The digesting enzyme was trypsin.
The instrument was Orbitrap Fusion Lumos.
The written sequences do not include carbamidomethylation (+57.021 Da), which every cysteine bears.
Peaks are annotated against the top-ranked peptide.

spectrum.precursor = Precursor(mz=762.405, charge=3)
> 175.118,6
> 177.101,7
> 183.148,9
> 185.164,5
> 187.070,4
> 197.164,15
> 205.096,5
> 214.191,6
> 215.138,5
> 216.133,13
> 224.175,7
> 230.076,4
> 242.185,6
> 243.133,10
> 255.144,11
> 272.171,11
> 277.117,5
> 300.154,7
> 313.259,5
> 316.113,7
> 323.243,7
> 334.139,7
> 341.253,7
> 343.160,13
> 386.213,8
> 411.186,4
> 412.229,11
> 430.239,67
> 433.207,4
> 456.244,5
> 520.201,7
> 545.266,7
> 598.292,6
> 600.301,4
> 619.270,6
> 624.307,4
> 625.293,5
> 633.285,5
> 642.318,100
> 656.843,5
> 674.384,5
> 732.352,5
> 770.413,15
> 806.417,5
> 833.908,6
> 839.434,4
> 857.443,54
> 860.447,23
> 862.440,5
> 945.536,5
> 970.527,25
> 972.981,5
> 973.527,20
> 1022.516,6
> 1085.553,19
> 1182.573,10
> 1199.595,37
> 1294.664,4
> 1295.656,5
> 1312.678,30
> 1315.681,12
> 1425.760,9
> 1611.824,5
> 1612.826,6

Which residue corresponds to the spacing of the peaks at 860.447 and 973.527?
The two peaks differ by 113.080; this matches leucine or isoleucine (L/I), residue mass 113.084.

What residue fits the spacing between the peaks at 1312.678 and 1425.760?
Between the peaks lies a gap of 113.082, matching leucine or isoleucine (L/I), for which the residue mass is 113.084.

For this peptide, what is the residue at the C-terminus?
It is arginine (R).

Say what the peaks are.
- y1+, 175.118
- y2+, 272.171
- y4+, 430.239
- y5+, 545.266
- y6+, 642.318
- y7+, 770.413
- y8+, 857.443
- y9+, 970.527
- y10+, 1085.553
- y11+, 1199.595
- y11++, 600.301
- y12+, 1312.678
- y12++, 656.843
- y13+, 1425.760
- y15+, 1611.824
- y15++, 806.417
- y18++, 972.981
- y19++, 1022.516
- b2+, 242.185
- b3+, 341.253
- b6+, 674.384
- b8+, 860.447
- b9+, 973.527
- b12+, 1315.681
- y2-NH3+, 255.144
- y4-H2O+, 412.229
- y6-H2O+, 624.307
- y6-NH3+, 625.293
- y8-H2O+, 839.434
- y11-NH3+, 1182.573
- y12-H2O+, 1294.664
- y12-NH3+, 1295.656
- b2-H2O+, 224.175
- b3-H2O+, 323.243
- a2+, 214.191
- a3+, 313.259
- a9+, 945.536
- int GF-CO, 177.101
- int EG, 187.070
- int GF, 205.096
- int EI-CO, 215.138
- int SK, 216.133
- int ND, 230.076
- int EI, 243.133
- int FE, 277.117
- int GEI, 300.154
- int EGE, 316.113
- int GFE, 334.139
- int LND, 343.160
- int VGFE, 433.207
- int ILND, 456.244
- y15+ 13C, 1612.826

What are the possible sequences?
KIVGFEGEILNDISKPDGTPR
Chance of being right: 0.99

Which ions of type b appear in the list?
b2, b3, b6, b8, b9 and b12.

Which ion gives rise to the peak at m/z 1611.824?
You are looking at y15+ at m/z 1611.824, which corresponds to the last 15 residues (GEILNDISKPDGTPR), charge 1+.

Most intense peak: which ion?
That's y6+ at m/z 642.318, in other words the last 6 residues (PDGTPR), charge 1+.